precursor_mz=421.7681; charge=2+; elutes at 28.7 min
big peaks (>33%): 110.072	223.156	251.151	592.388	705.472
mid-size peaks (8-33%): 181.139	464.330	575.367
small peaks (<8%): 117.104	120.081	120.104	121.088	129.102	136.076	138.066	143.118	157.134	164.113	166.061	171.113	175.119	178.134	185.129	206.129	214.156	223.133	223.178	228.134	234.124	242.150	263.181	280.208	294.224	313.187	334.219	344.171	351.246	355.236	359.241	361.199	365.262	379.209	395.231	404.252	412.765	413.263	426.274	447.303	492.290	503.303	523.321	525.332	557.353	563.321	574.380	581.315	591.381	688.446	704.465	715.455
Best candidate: HLQLAVR[Label:13C(6)]
ID confidence: 0.99
Formula: C31[13C]6H65N13O9
Precursor mass error: -1.5 ppm
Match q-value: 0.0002
From protein: Histone H2A type 2-B (H2AC21, Q8IUE6)
Species: Homo sapiens
Neutral mass: 841.522 Da
Identified fragments: 181.139: y1 +R[Label:13C(6)], 280.208: y2 +V, 351.246: y3 +A, 464.330: y4 +L, 592.388: y5 +Q, 705.472: y6 +L, 251.151: b2 +HL, 379.209: b3 +Q, 492.290: b4 +L, 164.113: y1-17, 263.181: y2-17, 334.219: y3-17, 447.303: y4-17, 575.367: y5-17, 688.446: y6-17, 361.199: b3-18, 223.156: a2, 412.765: parent-18^2, 143.118: int. AV-28, 157.134: int. LA-28, 171.113: int. AV, 185.129: int. LA, 214.156: int. LQ-28, 242.150: int. LQ, 313.187: int. QLA, 355.236: int. LQL, 426.274: int. LQLA, 110.072: imm H

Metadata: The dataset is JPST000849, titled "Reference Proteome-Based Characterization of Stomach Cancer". The sample material stems from Homo sapiens. Protease: trypsin. Fragmentation was carried out by HCD, with Q Exactive as the instrument.